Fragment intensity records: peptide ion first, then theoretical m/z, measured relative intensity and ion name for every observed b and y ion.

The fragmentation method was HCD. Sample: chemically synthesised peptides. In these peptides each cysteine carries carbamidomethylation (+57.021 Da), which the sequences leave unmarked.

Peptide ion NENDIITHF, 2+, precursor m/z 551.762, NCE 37
166.086	60	y1
244.093	270	b2
303.145	999	y2
358.136	30	b3
404.193	699	y3
473.163	60	b4
517.277	420	y4
630.361	140	y5
745.388	130	y6
859.431	180	y7
988.473	20	y8

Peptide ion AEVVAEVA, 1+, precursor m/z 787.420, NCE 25
189.123	50	y2
201.087	90	b2
300.155	529	b3
318.166	20	y3
389.203	40	y4
399.224	450	b4
470.261	300	b5
488.271	50	y5
587.340	10	y6
599.304	999	b6
698.372	390	b7

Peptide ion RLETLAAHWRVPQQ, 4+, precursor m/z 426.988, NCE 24
147.076	270	y1
200.121	10	b3^2
250.645	20	b4^2
270.192	290	b2
314.182	30	y5^2
372.188	70	y3
399.235	380	b3
407.222	30	y6^2
412.232	30	b10^3
445.254	70	b11^3
446.754	50	b8^2
475.751	140	y7^2
477.605	90	b12^3
500.283	639	b4
520.292	999	b13^3
546.789	609	y9^2
603.331	220	y10^2
613.367	70	b5
617.844	30	b10^2
627.357	30	y5
653.854	100	y11^2
667.378	100	b11^2
684.404	30	b6
813.437	80	y6

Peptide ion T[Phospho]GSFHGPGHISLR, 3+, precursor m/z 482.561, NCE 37
175.119	350	y1
288.203	70	y2
313.193	260	y5^2
341.703	40	y6^2
375.235	939	y3
390.230	180	y7^2
418.741	380	y8^2
487.270	430	y9^2
488.319	999	y4
560.804	30	y10^2
604.320	30	y11^2
625.378	160	y5
632.831	60	y12^2
682.399	220	y6
779.452	380	y7
836.474	659	y8
973.533	60	y9

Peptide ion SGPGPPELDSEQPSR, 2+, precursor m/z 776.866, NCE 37
145.061	10	b2
175.119	80	y1
242.114	70	b3
262.151	20	y2
299.135	120	b4
359.204	280	y3
396.188	30	b5
487.262	180	y4
579.275	250	y10^2
616.305	50	y5
627.802	999	y11^2
656.312	20	y12^2
703.337	470	y6
704.839	90	y13^2
733.350	20	y14^2
818.364	280	y7
931.448	300	y8
1060.491	180	y9
1157.543	819	y10
1254.596	300	y11
1311.618	260	y12

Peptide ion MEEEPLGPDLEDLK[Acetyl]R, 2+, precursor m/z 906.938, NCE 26
175.119	40	y1
261.090	210	b2
345.224	30	y2
390.133	190	b3
458.309	50	y3
514.275	20	y8^2
519.176	240	b4
542.785	60	y9^2
573.336	50	y4
599.327	30	y10^2
616.228	50	b5
647.854	999	y11^2
702.378	70	y5
712.375	70	y12^2
729.312	80	b6
776.896	20	y13^2
786.334	100	b7
815.462	80	y6
930.489	30	y7
1027.542	430	y8
1084.563	579	y9
1197.647	100	y10
1294.700	729	y11
1423.743	50	y12
1552.785	30	y13

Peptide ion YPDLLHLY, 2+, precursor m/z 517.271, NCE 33
182.081	160	y1
261.123	100	b2
295.165	170	y2
370.192	140	b6^2
426.734	70	b7^2
432.224	370	y3
435.740	999	y7^2
545.308	90	y4
602.318	50	b5
658.392	140	y5
739.377	170	b6
773.419	360	y6
852.461	40	b7
870.472	340	y7

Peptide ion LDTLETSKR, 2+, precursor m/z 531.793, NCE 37
175.119	330	y1
229.118	529	b2
303.214	50	y2
310.672	30	y5^2
330.166	270	b3
367.214	100	y6^2
390.246	140	y3
417.738	120	y7^2
475.251	100	y8^2
491.294	609	y4
620.336	999	y5
733.420	400	y6
834.468	400	y7
949.495	300	y8

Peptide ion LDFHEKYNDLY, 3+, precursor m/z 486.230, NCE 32
182.081	999	y1
229.118	160	b2
295.165	30	y2
410.192	20	y3
467.227	40	b7^2
513.246	90	b4
524.248	90	b8^2
541.251	20	y8^2
581.762	340	b9^2
638.304	20	b10^2
642.288	160	b5
672.299	30	y10^2
933.446	30	b7
944.436	20	y7
1047.489	50	b8
1162.516	60	b9

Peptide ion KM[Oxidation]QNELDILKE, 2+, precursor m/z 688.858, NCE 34
148.060	46	y1
276.155	999	y2
389.239	186	y3
404.196	23	b3
438.200	93	b7^2
502.324	93	y4
617.350	70	y5
647.282	93	b5
730.435	23	y6
760.366	70	b6
875.393	372	b7
973.520	46	y8
988.477	209	b8
1101.561	163	b9

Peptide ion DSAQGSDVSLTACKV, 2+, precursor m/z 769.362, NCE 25
203.066	140	b2
246.181	230	y2
274.103	100	b3
402.162	250	b4
406.212	320	y3
459.183	130	b5
477.249	390	y4
546.215	60	b6
578.297	509	y5
632.814	310	y12^2
661.242	70	b7
668.332	200	y13^2
691.381	170	y6
710.822	30	b14^2
711.848	30	y14^2
778.413	549	y7
847.343	60	b9
877.481	170	y8
960.427	50	b10
992.508	230	y9
1061.475	60	b11
1079.540	240	y10
1132.512	20	b12
1136.562	999	y11
1264.620	100	y12
1292.542	20	b13
1335.657	20	y13